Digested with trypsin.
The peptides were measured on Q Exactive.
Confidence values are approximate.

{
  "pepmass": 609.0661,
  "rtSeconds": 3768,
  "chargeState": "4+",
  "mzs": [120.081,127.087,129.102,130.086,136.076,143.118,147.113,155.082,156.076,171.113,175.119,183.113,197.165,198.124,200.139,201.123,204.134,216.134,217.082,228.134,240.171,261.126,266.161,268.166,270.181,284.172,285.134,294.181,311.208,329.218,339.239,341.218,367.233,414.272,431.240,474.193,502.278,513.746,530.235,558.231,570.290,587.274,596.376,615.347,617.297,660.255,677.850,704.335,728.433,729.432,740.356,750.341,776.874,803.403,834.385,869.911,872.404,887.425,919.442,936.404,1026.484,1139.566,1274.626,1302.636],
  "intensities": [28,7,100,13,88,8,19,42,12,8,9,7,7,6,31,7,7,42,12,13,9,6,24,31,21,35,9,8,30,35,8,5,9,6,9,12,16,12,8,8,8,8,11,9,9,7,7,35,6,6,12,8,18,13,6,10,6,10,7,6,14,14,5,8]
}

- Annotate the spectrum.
  147.11 (y1), 284.17 (y2), 431.24 (y3), 502.28 (y4), 704.34 (y6), 803.40 (y7), 776.87 (y13 2+), 834.39 (y14 2+), 869.91 (y15 2+), 919.44 (y16 2+), 216.13 (b2), 329.22 (b3), 596.38 (b6), 677.85 (b13 2+), 129.10 (y1-H2O), 130.09 (y1-NH3), 266.16 (y2-H2O), 198.12 (b2-H2O), 311.21 (b3-H2O), 127.09 (int. PG-CO), 143.12 (int. GI-CO), 155.08 (int. PG), 171.11 (int. GI), 268.17 (int. LPG), 270.18 (int. GIV), 285.13 (int. FH), 339.24 (int. KLP), 341.22 (int. GIVA), 367.23 (int. PGIV), 474.19 (int. DSRD), 120.08 (immonium F), 136.08 (immonium Y)

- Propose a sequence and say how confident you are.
  SKLPGIVADSRDDLYVSDAFHK [0.99]